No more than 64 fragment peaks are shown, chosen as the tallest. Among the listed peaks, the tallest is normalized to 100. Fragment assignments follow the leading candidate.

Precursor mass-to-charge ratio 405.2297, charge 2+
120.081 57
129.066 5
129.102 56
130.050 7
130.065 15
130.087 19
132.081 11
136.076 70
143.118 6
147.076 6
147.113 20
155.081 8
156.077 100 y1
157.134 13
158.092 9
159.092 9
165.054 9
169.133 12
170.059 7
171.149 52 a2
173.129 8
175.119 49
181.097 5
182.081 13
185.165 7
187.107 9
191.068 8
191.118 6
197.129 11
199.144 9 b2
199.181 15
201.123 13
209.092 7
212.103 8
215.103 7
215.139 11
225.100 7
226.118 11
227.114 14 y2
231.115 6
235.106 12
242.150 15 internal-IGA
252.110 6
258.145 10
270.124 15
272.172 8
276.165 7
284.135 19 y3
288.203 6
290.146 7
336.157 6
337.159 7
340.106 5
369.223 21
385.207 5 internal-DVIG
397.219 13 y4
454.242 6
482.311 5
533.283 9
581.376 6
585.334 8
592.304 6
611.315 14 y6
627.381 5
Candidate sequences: {"VVDVIGAH": 0.98}
Modifications: none
Elemental formula: C36H60N10O11
Calculated mass: 808.4443 Da
Error: +0.7 ppm
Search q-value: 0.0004
Source protein: Galactocerebrosidase (Galc, P54818)
Protein positions: 246-253
Observed mass: 808.445 Da
Peptide ends: one end was not made by the enzyme
Residues whose order the peaks leave open: D3-V4

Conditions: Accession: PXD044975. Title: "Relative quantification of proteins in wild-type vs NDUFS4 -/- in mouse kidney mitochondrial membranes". Sample organism: Mus musculus. Conditions of this sample: material: kidney mitochondrial membranes; genotype: Ndufs4 knockout (-/-); health: Leigh syndrome model; time: age 4-5 weeks. Digestion of the proteins employed trypsin. Spectra were recorded on Q Exactive HF using HCD fragmentation.